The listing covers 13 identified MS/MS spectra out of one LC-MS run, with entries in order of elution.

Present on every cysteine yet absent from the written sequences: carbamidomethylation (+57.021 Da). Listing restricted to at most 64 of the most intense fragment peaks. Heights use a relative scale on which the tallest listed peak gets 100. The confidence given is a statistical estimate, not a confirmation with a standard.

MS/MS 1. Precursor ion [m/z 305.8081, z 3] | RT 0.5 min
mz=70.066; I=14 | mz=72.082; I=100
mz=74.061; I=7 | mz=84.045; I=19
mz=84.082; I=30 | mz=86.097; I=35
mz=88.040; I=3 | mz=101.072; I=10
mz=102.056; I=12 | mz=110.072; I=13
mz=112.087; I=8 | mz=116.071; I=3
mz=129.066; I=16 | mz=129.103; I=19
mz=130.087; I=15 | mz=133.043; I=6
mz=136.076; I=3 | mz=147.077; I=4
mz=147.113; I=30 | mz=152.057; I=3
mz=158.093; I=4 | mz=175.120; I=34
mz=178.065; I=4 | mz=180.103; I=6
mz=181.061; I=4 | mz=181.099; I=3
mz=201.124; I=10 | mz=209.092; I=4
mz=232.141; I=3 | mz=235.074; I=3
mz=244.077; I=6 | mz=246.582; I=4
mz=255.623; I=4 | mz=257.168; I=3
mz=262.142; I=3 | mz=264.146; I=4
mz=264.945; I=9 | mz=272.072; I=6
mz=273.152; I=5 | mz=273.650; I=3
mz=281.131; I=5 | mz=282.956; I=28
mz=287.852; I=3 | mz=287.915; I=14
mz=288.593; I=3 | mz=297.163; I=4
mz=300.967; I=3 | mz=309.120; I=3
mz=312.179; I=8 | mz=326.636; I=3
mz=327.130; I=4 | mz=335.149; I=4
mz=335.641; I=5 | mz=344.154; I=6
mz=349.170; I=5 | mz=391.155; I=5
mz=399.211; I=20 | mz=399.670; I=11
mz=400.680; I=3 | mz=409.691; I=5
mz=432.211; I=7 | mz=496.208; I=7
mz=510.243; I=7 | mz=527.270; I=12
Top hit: VECQSHR [firm]
Modifications: only the fixed ones | Elemental formula: C35H58N14O13S | Monoisotopic mass: 914.4028 Da | Cleavages seen: 5 of 6 | From protein: Proteasome subunit alpha type-7 (PSMA7, O14818) | Species: Homo sapiens | Residues whose order the peaks leave open: V1-E2
Annotation:
ion	m/z
y1	175.120
y2	312.179
y3	399.211
y4	527.270
y5²⁺	344.154
y1-NH3	158.093
y4-NH3	510.243
y4-NH3²⁺	255.623
y5-H2O²⁺	335.149
y5-NH3²⁺	335.641
y6-H2O²⁺	399.670
a2	201.124
imm(V)	72.082
imm(E-H2O)	84.045
imm(Q)	101.072
imm(E)	102.056
imm(H)	110.072
imm(R-NH3)	112.087
imm(C(cam))	133.043

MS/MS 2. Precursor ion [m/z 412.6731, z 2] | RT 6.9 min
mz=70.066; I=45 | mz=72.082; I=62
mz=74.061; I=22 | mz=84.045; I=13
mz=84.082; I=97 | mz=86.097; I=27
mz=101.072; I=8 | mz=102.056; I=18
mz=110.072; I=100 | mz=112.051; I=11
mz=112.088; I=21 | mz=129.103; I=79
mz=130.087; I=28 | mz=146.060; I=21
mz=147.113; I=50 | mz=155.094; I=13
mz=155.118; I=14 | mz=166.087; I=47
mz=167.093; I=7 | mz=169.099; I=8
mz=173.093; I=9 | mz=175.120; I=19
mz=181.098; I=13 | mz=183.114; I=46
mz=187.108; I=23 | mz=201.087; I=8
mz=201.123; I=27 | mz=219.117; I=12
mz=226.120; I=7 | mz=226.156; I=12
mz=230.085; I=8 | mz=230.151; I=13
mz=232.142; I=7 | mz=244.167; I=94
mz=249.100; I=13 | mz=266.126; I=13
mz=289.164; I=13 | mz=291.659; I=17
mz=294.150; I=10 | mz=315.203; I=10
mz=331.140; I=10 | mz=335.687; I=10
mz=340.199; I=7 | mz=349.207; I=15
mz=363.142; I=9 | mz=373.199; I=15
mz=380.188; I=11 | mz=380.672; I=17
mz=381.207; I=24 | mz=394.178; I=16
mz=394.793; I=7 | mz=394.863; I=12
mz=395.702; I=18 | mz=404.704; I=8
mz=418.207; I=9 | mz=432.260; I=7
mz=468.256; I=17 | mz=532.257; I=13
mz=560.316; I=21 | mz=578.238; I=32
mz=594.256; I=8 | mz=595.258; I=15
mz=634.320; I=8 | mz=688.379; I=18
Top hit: VM(ox)CEGGR [good]
Modifications: oxidation on M2 | Elemental formula: C30H53N11O12S2 | Monoisotopic mass: 823.3317 Da | Cleavages seen: 6 of 6 | From protein: Tyrosine-protein phosphatase non-receptor type 6 (PTPN6, P29350) | Species: Homo sapiens | Residues whose order the peaks leave open: none
Annotation:
ion	m/z
y1	175.120
y2	232.142
y3	289.164
y4	418.207
y5	578.238
y6²⁺	363.142
y6-CH4SO²⁺	331.140
b2-CH4SO	183.114
a2	219.117
imm(V)	72.082
imm(E-H2O)	84.045
imm(E)	102.056
imm(R-NH3)	112.088

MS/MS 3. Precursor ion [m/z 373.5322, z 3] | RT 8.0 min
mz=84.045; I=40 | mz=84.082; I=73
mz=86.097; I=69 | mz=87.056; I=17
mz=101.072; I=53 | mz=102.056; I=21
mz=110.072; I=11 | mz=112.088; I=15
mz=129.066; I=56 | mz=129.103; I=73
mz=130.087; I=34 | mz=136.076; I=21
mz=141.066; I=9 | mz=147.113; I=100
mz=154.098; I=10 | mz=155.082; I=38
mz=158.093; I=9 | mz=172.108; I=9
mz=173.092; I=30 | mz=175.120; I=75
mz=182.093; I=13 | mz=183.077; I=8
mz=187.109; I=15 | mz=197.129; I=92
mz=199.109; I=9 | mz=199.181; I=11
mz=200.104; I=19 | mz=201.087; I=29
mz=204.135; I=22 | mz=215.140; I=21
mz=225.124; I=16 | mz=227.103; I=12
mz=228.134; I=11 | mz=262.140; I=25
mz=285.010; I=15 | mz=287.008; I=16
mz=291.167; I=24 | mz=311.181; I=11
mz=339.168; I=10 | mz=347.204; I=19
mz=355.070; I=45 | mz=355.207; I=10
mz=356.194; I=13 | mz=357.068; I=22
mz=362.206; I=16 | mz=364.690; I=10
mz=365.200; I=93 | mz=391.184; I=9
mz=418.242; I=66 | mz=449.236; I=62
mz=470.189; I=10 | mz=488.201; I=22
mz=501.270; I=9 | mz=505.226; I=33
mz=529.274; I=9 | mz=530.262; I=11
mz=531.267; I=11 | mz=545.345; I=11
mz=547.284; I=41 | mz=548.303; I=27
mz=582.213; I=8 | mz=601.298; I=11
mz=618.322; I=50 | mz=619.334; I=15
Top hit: KADSVANQGTK [good]
Modifications: none | Elemental formula: C45H79N15O18 | Monoisotopic mass: 1117.5728 Da | Cleavages seen: 3 of 10 | From protein: Ribosome-binding protein 1 (RRBP1, Q9P2E9) | Species: Homo sapiens | Residues whose order the peaks leave open: K1-V5, N7-T10
Annotation:
ion	m/z
y1	147.113
y5	547.284
y6	618.322
b5	501.270
y1-H2O	129.103
y1-NH3	130.087
y5-H2O	529.274
y5-NH3	530.262
y6-NH3	601.298
imm(Q-NH3)	84.045
imm(K-NH3)	84.082
imm(N)	87.056
imm(Q)	101.072

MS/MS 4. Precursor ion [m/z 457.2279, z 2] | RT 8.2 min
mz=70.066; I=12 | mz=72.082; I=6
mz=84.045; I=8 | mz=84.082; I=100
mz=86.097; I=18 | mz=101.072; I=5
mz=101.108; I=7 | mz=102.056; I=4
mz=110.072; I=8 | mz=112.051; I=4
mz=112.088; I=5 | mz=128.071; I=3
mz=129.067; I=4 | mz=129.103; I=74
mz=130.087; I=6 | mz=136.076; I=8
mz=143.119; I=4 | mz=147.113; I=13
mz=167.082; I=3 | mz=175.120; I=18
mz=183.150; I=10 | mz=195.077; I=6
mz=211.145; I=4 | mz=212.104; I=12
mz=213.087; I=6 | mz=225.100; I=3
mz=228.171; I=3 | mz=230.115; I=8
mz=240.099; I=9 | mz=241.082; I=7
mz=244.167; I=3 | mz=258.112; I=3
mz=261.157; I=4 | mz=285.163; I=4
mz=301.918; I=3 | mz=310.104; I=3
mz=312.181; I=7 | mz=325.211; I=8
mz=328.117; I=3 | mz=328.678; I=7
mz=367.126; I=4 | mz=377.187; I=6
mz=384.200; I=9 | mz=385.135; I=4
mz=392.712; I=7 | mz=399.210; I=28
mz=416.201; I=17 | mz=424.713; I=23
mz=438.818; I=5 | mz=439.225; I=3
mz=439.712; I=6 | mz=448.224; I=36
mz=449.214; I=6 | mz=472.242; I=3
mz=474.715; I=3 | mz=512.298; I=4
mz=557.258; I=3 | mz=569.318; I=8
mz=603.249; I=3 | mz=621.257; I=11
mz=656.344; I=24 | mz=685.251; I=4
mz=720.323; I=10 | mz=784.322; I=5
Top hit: QESGISHR [firm]
Modifications: none | Elemental formula: C36H60N14O14 | Monoisotopic mass: 912.4413 Da | Cleavages seen: 6 of 7 | From protein: Regulator of nonsense transcripts 3B (UPF3B, Q9BZI7) | Species: Homo sapiens | Residues whose order the peaks leave open: Q1-E2
Annotation:
ion	m/z
y1	175.120
y2	312.181
y3	399.210
y4	512.298
y5	569.318
y5²⁺	285.163
y6	656.344
y6²⁺	328.678
b2	258.112
y7-H2O²⁺	384.200
b2-H2O	240.099
b2-NH3	241.082
b3-NH3	328.117
b4-NH3	385.135
a1	101.072
a2	230.115
precursor-H2O²⁺	448.224
imm(E-H2O)	84.045
imm(L/I)	86.097
imm(E)	102.056
imm(H)	110.072
imm(R-NH3)	112.088

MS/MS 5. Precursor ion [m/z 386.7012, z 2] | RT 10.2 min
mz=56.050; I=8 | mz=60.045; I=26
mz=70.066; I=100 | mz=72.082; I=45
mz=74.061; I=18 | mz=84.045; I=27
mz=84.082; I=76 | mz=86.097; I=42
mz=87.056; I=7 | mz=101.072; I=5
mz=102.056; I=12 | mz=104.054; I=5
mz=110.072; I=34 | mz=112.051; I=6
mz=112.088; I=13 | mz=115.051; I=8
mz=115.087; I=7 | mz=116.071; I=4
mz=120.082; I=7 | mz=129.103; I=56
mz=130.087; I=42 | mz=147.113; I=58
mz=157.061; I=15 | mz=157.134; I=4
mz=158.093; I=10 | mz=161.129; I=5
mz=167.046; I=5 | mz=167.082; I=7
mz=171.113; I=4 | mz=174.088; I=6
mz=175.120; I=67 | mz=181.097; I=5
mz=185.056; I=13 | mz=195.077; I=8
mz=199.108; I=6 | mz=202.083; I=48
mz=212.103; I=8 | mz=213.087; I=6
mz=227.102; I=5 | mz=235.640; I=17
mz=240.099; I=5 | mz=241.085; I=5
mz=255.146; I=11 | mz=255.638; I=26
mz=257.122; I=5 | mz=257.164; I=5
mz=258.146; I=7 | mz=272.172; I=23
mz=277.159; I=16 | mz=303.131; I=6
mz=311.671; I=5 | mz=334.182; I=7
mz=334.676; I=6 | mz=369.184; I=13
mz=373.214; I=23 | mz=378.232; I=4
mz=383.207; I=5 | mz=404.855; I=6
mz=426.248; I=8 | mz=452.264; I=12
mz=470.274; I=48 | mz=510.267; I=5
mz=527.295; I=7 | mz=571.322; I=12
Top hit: SNTPTPR [firm]
Modifications: none | Elemental formula: C31H53N11O12 | Monoisotopic mass: 771.3875 Da | Cleavages seen: 4 of 6 | Residues whose order the peaks leave open: S1-N2, P4-T5
Annotation:
ion	m/z
y1	175.120
y2	272.172
y4	470.274
y4²⁺	235.640
y5	571.322
b2	202.083
b3	303.131
y1-NH3	158.093
y2-NH3	255.146
y4-H2O	452.264
y5-H2O²⁺	277.159
y6-H2O²⁺	334.182
y6-NH3²⁺	334.676
b2-NH3	185.056
a1	60.045
a2	174.088
int. TP-CO	171.113
int. TP-H2O	181.097
int. TP	199.108
imm(P)	70.066
imm(T)	74.061
imm(N)	87.056
imm(R-NH3)	112.088

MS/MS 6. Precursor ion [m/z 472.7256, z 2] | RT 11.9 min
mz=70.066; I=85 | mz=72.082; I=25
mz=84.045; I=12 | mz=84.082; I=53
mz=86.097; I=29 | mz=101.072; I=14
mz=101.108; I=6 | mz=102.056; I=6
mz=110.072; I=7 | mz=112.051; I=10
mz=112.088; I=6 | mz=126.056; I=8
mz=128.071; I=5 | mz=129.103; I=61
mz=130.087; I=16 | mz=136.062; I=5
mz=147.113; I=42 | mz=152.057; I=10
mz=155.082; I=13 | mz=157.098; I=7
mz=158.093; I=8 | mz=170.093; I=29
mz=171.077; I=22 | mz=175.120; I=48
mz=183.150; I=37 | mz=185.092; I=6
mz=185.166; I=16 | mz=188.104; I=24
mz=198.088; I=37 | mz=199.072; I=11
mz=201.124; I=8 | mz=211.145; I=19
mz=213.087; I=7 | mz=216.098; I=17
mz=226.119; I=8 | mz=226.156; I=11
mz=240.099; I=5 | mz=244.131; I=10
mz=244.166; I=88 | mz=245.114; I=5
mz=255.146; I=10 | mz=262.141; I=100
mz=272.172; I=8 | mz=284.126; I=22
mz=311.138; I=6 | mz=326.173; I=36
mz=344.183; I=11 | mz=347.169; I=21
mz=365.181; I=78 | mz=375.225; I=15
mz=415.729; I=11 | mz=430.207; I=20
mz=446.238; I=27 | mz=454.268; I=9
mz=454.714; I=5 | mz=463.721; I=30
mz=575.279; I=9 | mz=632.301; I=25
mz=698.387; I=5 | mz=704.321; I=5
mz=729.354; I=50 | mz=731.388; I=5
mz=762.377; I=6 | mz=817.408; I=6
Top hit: QSPGEVGDR [firm]
Modifications: none | Elemental formula: C37H61N13O16 | Monoisotopic mass: 943.4359 Da | Cleavages seen: 6 of 8 | From protein: Phostensin (PPP1R18, Q6NYC8) | Species: Homo sapiens | Residues whose order the peaks leave open: Q1-S2, G7-D8
Annotation:
ion	m/z
y1	175.120
y3	347.169
y4	446.238
y5	575.279
y6	632.301
y7	729.354
y7²⁺	365.181
b2	216.098
y1-NH3	158.093
b2-H2O	198.088
b2-NH3	199.072
a1	101.072
a2	188.104
precursor-H2O²⁺	463.721
int. PGE	284.126
imm(P)	70.066
imm(V)	72.082
imm(E-H2O)	84.045
imm(E)	102.056
imm(R-NH3)	112.088

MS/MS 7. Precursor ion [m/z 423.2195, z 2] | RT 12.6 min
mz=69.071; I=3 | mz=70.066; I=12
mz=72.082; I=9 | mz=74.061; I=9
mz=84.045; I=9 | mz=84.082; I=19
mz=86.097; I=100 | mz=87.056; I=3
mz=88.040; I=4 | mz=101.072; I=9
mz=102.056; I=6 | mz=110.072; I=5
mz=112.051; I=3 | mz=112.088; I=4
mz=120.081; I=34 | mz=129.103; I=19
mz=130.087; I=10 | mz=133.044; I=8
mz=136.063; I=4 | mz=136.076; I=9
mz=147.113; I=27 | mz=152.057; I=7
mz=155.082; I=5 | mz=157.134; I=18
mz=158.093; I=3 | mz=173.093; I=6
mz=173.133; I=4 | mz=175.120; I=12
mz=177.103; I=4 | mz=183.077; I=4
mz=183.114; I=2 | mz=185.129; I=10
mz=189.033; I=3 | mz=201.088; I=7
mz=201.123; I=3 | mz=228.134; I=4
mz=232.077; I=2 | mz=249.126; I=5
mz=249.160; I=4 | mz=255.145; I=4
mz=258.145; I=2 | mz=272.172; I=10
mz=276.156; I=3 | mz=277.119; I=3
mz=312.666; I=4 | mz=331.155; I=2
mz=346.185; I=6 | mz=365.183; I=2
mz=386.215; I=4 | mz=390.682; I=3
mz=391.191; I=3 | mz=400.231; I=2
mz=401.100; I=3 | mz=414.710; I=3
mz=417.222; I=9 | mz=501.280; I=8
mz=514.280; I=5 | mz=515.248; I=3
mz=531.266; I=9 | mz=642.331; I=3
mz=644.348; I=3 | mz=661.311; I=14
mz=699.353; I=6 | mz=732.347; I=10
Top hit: IACTQPR [firm]
Modifications: only the fixed ones | Elemental formula: C34H60N12O11S | Monoisotopic mass: 844.4225 Da | Cleavages seen: 6 of 6 | From protein: Pre-mRNA-splicing factor ATP-dependent RNA helicase DHX16 (DHX16, O60231) | Species: Homo sapiens | Residues whose order the peaks leave open: none
Annotation:
ion	m/z
y1	175.120
y2	272.172
y3	400.231
y4	501.280
y5	661.311
y5²⁺	331.155
y6	732.347
b2	185.129
y1-NH3	158.093
y2-NH3	255.145
a2	157.134
precursor-NH3²⁺	414.710
imm(P)	70.066
imm(T)	74.061
imm(Q-NH3)	84.045
imm(L/I)	86.097
imm(Q)	101.072
imm(R-NH3)	112.088
imm(C(cam))	133.044

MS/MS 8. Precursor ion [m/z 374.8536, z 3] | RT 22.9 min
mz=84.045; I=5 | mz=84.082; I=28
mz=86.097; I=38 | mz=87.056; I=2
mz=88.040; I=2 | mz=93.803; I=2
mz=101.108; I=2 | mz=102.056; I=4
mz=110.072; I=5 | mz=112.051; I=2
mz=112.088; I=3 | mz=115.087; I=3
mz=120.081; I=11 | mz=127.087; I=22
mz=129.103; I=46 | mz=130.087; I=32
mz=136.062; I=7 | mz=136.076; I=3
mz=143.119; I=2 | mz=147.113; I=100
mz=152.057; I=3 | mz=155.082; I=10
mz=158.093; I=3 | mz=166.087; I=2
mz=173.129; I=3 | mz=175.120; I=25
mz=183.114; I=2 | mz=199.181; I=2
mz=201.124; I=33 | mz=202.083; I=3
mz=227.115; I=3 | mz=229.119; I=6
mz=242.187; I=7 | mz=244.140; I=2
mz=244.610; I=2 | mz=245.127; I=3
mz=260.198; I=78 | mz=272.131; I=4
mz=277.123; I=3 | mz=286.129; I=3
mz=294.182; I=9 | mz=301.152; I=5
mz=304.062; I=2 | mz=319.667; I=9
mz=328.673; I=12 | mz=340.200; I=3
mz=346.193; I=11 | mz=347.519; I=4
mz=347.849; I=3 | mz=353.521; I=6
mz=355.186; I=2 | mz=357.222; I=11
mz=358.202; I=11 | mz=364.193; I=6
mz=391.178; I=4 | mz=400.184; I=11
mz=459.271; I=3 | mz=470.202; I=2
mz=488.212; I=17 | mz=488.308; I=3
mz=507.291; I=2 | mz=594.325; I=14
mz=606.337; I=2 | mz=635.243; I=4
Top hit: SREDM(ox)IDIK [firm]
Modifications: oxidation on M5 | Elemental formula: C45H79N13O18S | Monoisotopic mass: 1121.5387 Da | Cleavages seen: 5 of 8 | From protein: Ras-related protein Rab-6A (RAB6A, P20340) | Species: Homo sapiens | Residues whose order the peaks leave open: S1-R2, E3-D4, I6-D7
Annotation:
ion	m/z
y1	147.113
y2	260.198
y4	488.308
b2	244.140
b4	488.212
b4²⁺	244.610
b5	635.243
y1-H2O	129.103
y1-NH3	130.087
y2-H2O	242.187
y3-NH3	358.202
b2-NH3	227.115
b4-H2O	470.202
precursor-CH4SO³⁺	353.521
int. ID-CO	201.124
int. ID	229.119
imm(E-H2O)	84.045
imm(K-NH3)	84.082
imm(L/I)	86.097
imm(D)	88.040
imm(K)	101.108
imm(E)	102.056
imm(R-NH3)	112.088

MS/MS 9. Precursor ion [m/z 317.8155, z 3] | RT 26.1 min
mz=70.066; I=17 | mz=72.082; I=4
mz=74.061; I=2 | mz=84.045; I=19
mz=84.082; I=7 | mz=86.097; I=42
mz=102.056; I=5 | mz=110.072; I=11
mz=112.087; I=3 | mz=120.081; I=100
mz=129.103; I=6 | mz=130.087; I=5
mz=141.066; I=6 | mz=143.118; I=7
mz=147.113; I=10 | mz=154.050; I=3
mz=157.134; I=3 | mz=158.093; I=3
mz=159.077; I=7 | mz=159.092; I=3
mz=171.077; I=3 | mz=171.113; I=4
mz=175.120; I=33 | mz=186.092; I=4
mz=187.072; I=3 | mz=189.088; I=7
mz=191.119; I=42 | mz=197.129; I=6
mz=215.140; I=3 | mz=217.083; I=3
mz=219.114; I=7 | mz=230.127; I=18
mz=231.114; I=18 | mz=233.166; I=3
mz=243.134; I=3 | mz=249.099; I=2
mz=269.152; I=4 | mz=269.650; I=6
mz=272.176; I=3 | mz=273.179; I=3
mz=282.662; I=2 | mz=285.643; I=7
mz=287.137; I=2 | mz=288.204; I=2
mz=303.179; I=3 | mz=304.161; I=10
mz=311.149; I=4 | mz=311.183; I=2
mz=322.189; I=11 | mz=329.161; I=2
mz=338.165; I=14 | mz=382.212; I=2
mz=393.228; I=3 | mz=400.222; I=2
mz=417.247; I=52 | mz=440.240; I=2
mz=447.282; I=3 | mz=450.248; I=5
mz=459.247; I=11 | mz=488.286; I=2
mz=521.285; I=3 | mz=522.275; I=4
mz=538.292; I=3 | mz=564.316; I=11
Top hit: EFSEHFR [good]
Modifications: none | Elemental formula: C43H58N12O13 | Monoisotopic mass: 950.4246 Da | Cleavages seen: 4 of 6 | From protein: Endothelin-converting enzyme 1 (ECE1, P42892) | Species: Homo sapiens | Residues whose order the peaks leave open: E1-F2, S3-E4
Annotation:
ion	m/z
y1	175.120
y2	322.189
y3	459.247
y3²⁺	230.127
y5²⁺	338.165
y1-NH3	158.093
y4-H2O²⁺	285.643
y5-H2O²⁺	329.161
a1	102.056
imm(E-H2O)	84.045
imm(H)	110.072
imm(R-NH3)	112.087
imm(F)	120.081

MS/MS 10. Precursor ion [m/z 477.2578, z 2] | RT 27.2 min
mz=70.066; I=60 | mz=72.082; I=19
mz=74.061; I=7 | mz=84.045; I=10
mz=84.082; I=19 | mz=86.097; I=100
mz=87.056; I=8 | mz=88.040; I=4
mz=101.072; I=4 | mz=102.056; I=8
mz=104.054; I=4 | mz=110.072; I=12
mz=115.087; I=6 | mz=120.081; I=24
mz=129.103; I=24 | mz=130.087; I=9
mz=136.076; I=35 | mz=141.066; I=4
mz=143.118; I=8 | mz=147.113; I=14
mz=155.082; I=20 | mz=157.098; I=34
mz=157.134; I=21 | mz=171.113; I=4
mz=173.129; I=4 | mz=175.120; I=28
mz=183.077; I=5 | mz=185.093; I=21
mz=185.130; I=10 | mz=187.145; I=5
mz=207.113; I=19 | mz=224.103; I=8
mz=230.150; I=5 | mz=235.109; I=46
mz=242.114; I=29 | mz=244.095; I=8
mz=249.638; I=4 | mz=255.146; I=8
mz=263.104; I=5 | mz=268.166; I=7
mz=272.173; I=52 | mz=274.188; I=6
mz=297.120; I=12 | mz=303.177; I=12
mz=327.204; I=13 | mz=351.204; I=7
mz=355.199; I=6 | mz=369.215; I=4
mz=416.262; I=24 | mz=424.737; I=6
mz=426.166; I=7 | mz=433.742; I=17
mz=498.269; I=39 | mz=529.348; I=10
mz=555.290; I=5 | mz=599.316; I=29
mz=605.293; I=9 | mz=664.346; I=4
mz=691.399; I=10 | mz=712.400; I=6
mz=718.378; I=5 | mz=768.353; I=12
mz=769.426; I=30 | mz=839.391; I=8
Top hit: SPGLTPEPR [firm]
Modifications: none | Elemental formula: C41H68N12O14 | Monoisotopic mass: 952.4978 Da | Cleavages seen: 7 of 8 | From protein: P-selectin glycoprotein ligand 1 (SELPLG, Q14242) | Species: Homo sapiens | Residues whose order the peaks leave open: P6-E7
Annotation:
ion	m/z
y1	175.120
y2	272.173
y4	498.269
y4²⁺	249.638
y5	599.316
y6	712.400
y7	769.426
y8²⁺	433.742
b2	185.093
b3	242.114
b4	355.199
y2-NH3	255.146
y8-H2O²⁺	424.737
b3-H2O	224.103
a2	157.098
a4	327.204
int. GL-CO	143.118
int. PG	155.082
int. GL	171.113
int. PGL	268.166
int. PGLT	369.215
imm(P)	70.066
imm(T)	74.061
imm(E-H2O)	84.045
imm(L/I)	86.097
imm(E)	102.056

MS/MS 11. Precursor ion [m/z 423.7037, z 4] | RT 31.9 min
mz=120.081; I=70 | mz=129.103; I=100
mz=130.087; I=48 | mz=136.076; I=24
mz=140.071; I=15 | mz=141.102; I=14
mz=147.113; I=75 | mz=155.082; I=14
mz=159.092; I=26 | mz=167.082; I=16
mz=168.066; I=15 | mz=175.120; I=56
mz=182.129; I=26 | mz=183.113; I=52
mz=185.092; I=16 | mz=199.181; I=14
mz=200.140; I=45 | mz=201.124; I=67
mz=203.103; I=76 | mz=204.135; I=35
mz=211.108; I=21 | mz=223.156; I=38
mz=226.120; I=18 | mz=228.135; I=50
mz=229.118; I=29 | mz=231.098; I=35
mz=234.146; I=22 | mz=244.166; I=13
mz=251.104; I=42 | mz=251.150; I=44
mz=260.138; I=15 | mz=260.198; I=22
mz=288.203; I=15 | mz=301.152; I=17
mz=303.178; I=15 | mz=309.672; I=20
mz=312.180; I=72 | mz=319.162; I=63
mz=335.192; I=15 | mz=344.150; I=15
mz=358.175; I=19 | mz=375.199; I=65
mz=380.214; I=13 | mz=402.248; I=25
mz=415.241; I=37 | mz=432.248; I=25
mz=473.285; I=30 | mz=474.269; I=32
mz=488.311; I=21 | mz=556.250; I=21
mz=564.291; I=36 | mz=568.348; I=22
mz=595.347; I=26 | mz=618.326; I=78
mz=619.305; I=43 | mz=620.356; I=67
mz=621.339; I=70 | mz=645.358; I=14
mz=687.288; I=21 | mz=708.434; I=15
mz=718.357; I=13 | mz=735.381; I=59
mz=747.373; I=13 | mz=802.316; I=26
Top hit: LAHGGQVNLDMEDHR [good]
Modifications: none | Elemental formula: C69H110N24O24S | Monoisotopic mass: 1690.7846 Da | Cleavages seen: 6 of 14 | From protein: NSFL1 cofactor p47 (NSFL1C, Q9UNZ2) | Species: Homo sapiens | Residues whose order the peaks leave open: L1-Q6, V7-L9, E12-D13
Annotation:
ion	m/z
y1	175.120
y2	312.180
y4	556.250
y5	687.288
y5²⁺	344.150
y6	802.316
b6	564.291

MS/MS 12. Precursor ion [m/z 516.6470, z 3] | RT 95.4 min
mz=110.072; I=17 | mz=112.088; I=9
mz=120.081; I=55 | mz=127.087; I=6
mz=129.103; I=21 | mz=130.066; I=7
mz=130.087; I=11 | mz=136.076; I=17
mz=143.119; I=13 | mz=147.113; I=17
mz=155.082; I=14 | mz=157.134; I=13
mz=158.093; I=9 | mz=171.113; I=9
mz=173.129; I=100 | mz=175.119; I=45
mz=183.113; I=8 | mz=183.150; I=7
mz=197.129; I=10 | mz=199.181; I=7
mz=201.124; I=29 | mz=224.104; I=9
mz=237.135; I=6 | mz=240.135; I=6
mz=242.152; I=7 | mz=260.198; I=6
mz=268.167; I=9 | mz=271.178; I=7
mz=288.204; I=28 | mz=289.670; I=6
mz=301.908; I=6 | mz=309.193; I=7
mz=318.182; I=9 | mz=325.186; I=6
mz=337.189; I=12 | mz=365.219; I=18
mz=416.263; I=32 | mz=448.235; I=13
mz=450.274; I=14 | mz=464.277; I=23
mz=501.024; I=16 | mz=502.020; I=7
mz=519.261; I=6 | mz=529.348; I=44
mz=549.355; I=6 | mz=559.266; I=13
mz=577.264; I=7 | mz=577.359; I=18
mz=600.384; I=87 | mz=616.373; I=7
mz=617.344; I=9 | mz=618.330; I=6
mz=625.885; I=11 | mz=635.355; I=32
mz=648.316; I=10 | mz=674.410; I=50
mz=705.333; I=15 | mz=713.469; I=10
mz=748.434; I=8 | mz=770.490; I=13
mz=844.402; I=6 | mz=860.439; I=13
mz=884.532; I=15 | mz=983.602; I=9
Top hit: SIPPGLVNGLALQLR [firm]
Modifications: none | Elemental formula: C70H122N20O19 | Monoisotopic mass: 1546.9195 Da | Cleavages seen: 12 of 14 | From protein: BH3-interacting domain death agonist (BID, P55957) | Species: Homo sapiens | Residues whose order the peaks leave open: S1-I2, G5-L6
Annotation:
ion	m/z
y1	175.119
y2	288.204
y3	416.263
y4	529.348
y5	600.384
y6	713.469
y7	770.490
y8	884.532
y9	983.602
y11²⁺	577.359
y12²⁺	625.885
y13²⁺	674.410
b2	201.124
y1-NH3	158.093
y2-NH3	271.178
b2-H2O	183.113
a2	173.129
int. PG-CO	127.087
int. GL-CO	143.119
int. PG	155.082
int. GL	171.113
int. LQ	242.152
int. PGL	268.167
int. IPPG	365.219
imm(R-NH3)	112.088

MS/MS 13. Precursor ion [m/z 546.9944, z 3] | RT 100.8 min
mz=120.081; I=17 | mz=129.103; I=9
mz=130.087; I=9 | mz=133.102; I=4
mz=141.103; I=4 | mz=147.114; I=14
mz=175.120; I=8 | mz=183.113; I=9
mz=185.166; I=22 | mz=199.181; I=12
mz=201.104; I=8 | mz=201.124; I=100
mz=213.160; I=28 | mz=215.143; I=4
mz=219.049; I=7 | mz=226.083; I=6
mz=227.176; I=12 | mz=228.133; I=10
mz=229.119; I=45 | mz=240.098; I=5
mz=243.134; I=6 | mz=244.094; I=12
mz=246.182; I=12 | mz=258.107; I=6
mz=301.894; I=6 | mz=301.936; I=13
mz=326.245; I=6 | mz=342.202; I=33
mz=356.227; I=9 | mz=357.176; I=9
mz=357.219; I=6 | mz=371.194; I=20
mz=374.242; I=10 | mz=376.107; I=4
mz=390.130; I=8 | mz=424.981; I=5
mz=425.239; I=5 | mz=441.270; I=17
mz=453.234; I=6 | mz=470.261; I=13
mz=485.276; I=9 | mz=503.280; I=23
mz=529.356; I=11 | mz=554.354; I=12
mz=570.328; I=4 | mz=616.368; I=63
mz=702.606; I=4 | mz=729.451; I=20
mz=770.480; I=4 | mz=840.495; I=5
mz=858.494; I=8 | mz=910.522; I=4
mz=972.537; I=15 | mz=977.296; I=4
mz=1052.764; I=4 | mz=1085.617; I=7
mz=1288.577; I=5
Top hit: DLLVLLNEILEQVK [firm]
Modifications: none | Elemental formula: C75H131N17O23 | Monoisotopic mass: 1637.9604 Da | Cleavages seen: 12 of 13 | From protein: Condensin complex subunit 3 (NCAPG, Q9BPX3) | Species: Homo sapiens | Residues whose order the peaks leave open: D1-L2
Annotation:
ion	m/z
y1	147.114
y2	246.182
y3	374.242
y4	503.280
y5	616.368
y6	729.451
y7	858.494
y8	972.537
y9	1085.617
b2	229.119
b3	342.202
b4	441.270
b5	554.354
b8	910.522
y1-H2O	129.103
y1-NH3	130.087
y3-NH3	357.219
y4-H2O	485.276
y6-H2O²⁺	356.227
y7-H2O	840.495
a2	201.124
int. LV-CO	185.166
int. LL-CO	199.181
int. LV	213.160
int. NE-H2O	226.083
int. LL	227.176
int. LN	228.133
int. EQ-H2O	240.098
int. EI	243.134
int. NE	244.094
int. EQ	258.107
int. LLV	326.245
int. LNE	357.176
int. LEQ	371.194
int. LLNE	470.261

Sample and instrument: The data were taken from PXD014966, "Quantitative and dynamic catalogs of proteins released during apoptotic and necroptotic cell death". The sample material stems from Homo sapiens. Experimental condition: time: 1 h; method: label-free. Cleavage enzyme: trypsin. Tandem mass spectra were obtained by HCD.